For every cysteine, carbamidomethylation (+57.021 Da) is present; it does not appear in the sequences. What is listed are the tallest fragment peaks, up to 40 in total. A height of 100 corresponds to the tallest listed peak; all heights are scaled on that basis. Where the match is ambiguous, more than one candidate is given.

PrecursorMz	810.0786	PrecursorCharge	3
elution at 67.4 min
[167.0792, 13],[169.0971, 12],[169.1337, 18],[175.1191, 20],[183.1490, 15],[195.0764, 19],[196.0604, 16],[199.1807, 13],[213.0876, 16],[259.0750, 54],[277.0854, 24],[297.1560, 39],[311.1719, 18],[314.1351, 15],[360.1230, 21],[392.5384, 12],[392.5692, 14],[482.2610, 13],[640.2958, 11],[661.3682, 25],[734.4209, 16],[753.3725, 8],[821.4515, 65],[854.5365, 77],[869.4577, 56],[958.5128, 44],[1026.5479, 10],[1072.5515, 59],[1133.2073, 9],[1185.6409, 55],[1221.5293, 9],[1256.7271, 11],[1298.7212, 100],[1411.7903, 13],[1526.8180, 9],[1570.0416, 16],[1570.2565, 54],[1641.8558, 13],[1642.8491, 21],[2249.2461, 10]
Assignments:
175.1191 → y1 +R
734.4209 → y6
821.4515 → y7 +S
958.5128 → y8 +H
1072.5515 → y9 +N
1185.6409 → y10 +L
1298.7212 → y11 +L
1411.7903 → y12 +I
1526.8180 → y13 +D
1641.8558 → y14 +D
277.0854 → b2 +EM[+15.9949]
869.4577 → y15-NH3 2+
213.0876 → b2-CH4SO
259.0750 → b2-H2O
314.1351 → b3-CH4SO
360.1230 → b3-H2O
169.0971 → PA internal
297.1560 → PAQ internal
640.2958 → PAQIDD internal
1642.8491 → y14 isotope
Possible sequences:
* EM[+15.9949]TPAQIDDILLNHSEIVFAR	very strong
Modifications: oxidation on M2
Monoisotopic mass: 2427.2104 Da
Bonds covered: 11 of 20
Neutral mass: 2427.214 Da
Order not fixed by the main ion series: E1-M2, T3-I7, E16-A20

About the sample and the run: Species of origin: Schistosoma mansoni. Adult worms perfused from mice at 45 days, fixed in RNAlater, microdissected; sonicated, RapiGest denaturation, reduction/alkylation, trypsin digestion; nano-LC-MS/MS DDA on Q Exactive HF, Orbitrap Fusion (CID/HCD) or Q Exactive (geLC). Sample conditions: material: esophageal fragment; time: adult, 45 days after mouse infection. The proteins underwent trypsin digestion.